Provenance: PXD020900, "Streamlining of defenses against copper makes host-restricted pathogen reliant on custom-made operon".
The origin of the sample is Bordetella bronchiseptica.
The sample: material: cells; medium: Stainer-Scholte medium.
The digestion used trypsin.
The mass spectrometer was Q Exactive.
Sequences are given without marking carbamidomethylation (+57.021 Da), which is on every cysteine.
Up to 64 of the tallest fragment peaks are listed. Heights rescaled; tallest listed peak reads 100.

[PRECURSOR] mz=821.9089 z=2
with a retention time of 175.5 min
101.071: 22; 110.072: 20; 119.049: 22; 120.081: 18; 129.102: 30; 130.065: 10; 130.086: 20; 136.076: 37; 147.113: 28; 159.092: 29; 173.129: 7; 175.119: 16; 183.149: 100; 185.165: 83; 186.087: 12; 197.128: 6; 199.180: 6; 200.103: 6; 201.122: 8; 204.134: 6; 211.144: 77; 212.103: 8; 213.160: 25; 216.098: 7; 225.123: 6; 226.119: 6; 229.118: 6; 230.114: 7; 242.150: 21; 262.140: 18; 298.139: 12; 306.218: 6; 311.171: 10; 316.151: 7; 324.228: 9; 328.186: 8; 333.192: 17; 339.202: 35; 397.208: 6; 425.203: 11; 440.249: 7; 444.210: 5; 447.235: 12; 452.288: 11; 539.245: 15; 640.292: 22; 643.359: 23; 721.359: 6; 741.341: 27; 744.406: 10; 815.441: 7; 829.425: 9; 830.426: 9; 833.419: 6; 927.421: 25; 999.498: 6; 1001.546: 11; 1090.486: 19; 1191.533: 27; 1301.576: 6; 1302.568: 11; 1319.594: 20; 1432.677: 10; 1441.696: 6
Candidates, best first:
#1 LPIQTYWTTNYDK: high
PTMs: none
Molecular formula: C77H111N17O23
Calculated monoisotopic mass: 1641.8039 Da
Matched intensity: 60%
Backbone bonds with an ion: 11 of 12
Protein match: NAD(+) hydrolase ThsA (BB0483, A0A0H3LPW0)
Species: Bordetella bronchiseptica
Residues whose order the peaks leave open: L1-P2
Ions assigned: imm. Q = 101.071, y1-18 = 129.102, y1-17 = 130.086, imm. Y = 136.076, y1 = 147.113, imm. W = 159.092, a2 = 183.149, b2 = 211.144, int(QT-18) = 212.103, int(TN) = 216.098, int(QT) = 230.114, int(IQ) = 242.150, y2 = 262.140, b3-18 = 306.218, b3 = 324.228, int(PIQ) = 339.202, y3 = 425.203, int(PIQT) = 440.249, b4 = 452.288, y4 = 539.245, y5 = 640.292, y6 = 741.341, y7 = 927.421, y8 = 1090.486, y9 = 1191.533, y10-18 = 1301.576, y10-17 = 1302.568, y10 = 1319.594, y11 = 1432.677